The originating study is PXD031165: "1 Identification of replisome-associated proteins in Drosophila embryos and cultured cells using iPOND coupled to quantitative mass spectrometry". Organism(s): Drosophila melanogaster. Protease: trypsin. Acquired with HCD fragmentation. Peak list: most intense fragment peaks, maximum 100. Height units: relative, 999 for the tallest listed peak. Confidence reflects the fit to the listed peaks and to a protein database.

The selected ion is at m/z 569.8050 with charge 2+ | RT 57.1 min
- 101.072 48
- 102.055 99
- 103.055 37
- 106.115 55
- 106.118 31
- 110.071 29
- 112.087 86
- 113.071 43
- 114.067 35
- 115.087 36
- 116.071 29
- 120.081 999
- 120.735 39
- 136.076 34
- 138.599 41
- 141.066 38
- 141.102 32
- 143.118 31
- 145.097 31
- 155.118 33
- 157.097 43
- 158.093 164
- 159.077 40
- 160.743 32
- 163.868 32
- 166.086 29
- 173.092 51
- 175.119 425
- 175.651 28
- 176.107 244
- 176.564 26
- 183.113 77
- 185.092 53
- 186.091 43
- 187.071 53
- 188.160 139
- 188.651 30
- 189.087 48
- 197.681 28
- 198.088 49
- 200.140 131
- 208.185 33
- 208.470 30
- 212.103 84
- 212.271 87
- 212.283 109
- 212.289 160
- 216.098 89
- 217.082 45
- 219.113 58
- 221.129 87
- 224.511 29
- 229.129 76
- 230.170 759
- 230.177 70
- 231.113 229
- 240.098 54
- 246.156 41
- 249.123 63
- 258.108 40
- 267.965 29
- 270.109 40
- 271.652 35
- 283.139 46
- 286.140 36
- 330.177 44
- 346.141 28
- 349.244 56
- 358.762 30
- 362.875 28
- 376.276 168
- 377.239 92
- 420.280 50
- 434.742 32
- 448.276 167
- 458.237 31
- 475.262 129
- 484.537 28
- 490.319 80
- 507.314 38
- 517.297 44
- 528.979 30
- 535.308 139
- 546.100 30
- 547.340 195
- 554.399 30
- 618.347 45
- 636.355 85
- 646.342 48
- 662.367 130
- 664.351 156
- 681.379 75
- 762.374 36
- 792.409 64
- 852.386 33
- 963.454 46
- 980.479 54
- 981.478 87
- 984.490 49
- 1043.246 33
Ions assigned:
  175.119 y(1)
  246.156 y(2)
  475.262 y(4)
  762.374 y(7)
  377.239 b(1)
  448.276 b(2)
  535.308 b(3)
  664.351 b(4)
  792.409 b(5)
  158.093 y(1)-NH3
  229.129 y(2)-NH3
  330.177 y(3)-NH3
  458.237 y(4)-NH3
  517.297 b(3)-H2O
  646.342 b(4)-H2O
  349.244 a(1)
  420.280 a(2)
  507.314 a(3)
  636.355 a(4)
  101.072 immonium Q
  102.055 immonium E
  112.087 immonium R-NH3
  120.081 immonium F
  230.170 tag ion
Top candidate: [TMT6plex]-FASEQTAR, secure, 99%
Chemical formula: C46[13C]4H80N13[15N]O16
Theoretical neutral mass: 1137.5981 Da
Explained intensity: 47%
Bonds covered: 7 of 7
Species: Drosophila melanogaster
Order taken from the database: none